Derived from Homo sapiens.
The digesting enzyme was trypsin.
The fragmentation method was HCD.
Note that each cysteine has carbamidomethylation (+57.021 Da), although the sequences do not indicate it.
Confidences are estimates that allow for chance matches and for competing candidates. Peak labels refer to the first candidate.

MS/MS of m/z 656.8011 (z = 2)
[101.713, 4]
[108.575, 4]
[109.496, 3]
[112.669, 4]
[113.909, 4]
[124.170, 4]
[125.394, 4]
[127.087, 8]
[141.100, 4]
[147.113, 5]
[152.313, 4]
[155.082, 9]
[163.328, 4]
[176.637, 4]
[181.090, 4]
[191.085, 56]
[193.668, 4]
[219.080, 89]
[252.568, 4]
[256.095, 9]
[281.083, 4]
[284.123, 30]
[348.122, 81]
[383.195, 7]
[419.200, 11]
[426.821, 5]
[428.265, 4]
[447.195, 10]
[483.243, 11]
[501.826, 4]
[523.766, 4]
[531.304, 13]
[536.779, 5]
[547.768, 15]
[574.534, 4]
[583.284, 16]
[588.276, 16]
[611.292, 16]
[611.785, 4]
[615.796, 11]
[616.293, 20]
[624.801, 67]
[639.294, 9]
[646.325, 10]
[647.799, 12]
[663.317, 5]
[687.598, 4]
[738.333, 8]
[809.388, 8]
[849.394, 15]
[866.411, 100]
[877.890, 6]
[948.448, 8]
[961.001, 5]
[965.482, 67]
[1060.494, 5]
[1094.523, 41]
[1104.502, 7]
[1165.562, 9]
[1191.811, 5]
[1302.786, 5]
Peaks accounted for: 147.113 y1, 531.304 y4, 646.325 y5, 809.388 y6, 866.411 y7, 965.482 y8, 483.243 y8^2+, 1094.523 y9, 547.768 y9^2+, 1165.562 y10, 583.284 y10^2+, 219.080 b2, 348.122 b3, 447.195 b4, 849.394 y7-NH3, 948.448 y8-NH3, 155.082 b2-CH4SO, 284.123 b3-CH4SO, 383.195 b4-CH4SO, 191.085 a2, 419.200 a4, 624.801 precursor-CH4SO^2+, 647.799 precursor-H2O^2+
Ranking:
1. M(+15.99)AEVGYDRNNK (near certain, 99%)
PTMs: oxidation on M1; Calculated mass: 1311.5877 Da; Precursor error: -0.1 ppm; Share of listed intensity explained: 75%; Cleavages seen: 8 of 10; Source protein: cGMP-dependent 3',5'-cyclic phosphodiesterase (PDE2A, O00408); Residues: 783-793; Neutral mass: 1311.588 Da; Order not shown by the fragments: R8-N10